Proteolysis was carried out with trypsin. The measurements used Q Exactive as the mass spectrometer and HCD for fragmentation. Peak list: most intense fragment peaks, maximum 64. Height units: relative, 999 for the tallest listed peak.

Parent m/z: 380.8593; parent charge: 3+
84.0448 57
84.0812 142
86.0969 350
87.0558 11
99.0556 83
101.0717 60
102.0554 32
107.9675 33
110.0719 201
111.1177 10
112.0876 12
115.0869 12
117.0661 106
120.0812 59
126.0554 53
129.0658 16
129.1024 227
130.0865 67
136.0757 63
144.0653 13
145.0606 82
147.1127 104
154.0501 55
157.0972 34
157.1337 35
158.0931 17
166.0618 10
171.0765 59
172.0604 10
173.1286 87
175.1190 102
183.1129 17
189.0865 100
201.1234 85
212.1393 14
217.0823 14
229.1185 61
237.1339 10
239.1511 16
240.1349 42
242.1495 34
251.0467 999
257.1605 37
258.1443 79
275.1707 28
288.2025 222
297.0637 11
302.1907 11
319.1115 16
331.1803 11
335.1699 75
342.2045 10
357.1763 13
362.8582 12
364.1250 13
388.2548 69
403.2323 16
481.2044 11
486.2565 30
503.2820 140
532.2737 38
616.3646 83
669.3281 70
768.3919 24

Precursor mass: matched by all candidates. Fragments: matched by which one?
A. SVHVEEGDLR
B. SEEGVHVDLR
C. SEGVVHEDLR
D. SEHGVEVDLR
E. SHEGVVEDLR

Best fit: C
b and y ion matches: 3 for A, 4 for B, 8 for C, 4 for D and 4 for E.

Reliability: 99%
Fragment assignments:
m/z 175.1190: y1
m/z 288.2025: y2
m/z 403.2323: y3
m/z 532.2737: y4
m/z 669.3281: y5
m/z 335.1699: y5 2+
m/z 768.3919: y6
m/z 217.0823: b2
m/z 158.0931: y1-NH3
m/z 189.0865: a2
m/z 481.2044: internal VHED
m/z 84.0448: E-H2O immonium
m/z 86.0969: L/I immonium
m/z 102.0554: E immonium
m/z 110.0719: H immonium
m/z 112.0876: R-NH3 immonium